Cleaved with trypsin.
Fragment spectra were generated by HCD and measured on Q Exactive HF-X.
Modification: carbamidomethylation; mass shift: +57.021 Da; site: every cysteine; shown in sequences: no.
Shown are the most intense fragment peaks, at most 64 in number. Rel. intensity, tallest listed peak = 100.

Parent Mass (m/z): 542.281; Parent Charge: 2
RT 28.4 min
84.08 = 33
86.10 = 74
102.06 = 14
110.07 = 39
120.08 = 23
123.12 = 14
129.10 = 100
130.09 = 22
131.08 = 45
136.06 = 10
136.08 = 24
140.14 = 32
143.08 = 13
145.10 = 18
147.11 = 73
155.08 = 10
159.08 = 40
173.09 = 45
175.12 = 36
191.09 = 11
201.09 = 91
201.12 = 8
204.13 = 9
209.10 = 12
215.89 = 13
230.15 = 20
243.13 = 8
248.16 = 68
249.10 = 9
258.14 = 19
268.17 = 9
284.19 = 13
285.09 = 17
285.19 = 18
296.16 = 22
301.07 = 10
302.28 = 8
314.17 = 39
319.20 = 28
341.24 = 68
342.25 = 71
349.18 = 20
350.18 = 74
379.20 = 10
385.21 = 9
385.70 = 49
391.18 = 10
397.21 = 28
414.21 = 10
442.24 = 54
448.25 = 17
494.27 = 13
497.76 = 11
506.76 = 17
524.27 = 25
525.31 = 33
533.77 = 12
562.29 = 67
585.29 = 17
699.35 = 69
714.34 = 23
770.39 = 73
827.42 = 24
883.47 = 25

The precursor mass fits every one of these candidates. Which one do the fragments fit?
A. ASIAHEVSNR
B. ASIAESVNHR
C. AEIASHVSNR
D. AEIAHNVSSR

Best fit: D
The matched b and y ions number 3 for A, 3 for B, 11 for C and 14 for D.

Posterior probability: 0.99
Assignments: 175.12 -> y1 | 349.18 -> y3 | 448.25 -> y4 | 562.29 -> y5 | 699.35 -> y6 | 350.18 -> y6++ | 770.39 -> y7 | 385.70 -> y7++ | 883.47 -> y8 | 442.24 -> y8++ | 506.76 -> y9++ | 201.09 -> b2 | 314.17 -> b3 | 385.21 -> b4 | 497.76 -> y9-H2O++ | 296.16 -> b3-H2O | 173.09 -> a2 | 533.77 -> p-NH3++ | 209.10 -> AH internal | 243.13 -> EI internal | 86.10 -> imm L/I | 102.06 -> imm E | 110.07 -> imm H